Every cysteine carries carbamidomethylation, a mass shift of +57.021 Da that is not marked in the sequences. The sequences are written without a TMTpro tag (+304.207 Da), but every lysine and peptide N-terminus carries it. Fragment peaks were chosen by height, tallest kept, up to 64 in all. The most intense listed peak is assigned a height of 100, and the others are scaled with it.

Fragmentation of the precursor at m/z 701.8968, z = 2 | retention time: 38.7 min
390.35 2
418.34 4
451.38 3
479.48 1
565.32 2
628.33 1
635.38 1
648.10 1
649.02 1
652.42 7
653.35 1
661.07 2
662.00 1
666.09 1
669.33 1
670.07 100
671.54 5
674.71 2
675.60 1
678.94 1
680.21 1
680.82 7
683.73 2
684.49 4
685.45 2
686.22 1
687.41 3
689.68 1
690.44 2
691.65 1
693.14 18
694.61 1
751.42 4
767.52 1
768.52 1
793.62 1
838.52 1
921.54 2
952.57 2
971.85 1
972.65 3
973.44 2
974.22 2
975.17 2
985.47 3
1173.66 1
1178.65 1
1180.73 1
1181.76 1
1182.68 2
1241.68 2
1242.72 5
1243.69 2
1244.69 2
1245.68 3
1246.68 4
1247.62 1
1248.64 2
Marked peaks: y1 = 451.38, y3 = 652.42, y6 = 985.47, b1 = 418.34, b4 = 751.42, p-H2O 2+ = 693.14, y3 iso1 = 653.35
Rank 1: IM(ox)ADNSK (confidence 98%)
Mods: oxidation on M2; Chemical formula: C47[13C]14H105N11[15N]4O19S; Monoisotopic mass: 1401.7783 Da; Precursor error: +0.5 ppm; Intensity explained: 17%; Bond coverage: 3 of 6; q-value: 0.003; Measured neutral mass: 1401.779 Da; Residues the ladder does not order: M2-D4, N5-S6

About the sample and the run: The sample derives from Rattus norvegicus. Proteolysis: trypsin. Measured on Orbitrap Fusion Lumos (CID). Low-resolution MS/MS; allow 0.5 m/z on fragment masses.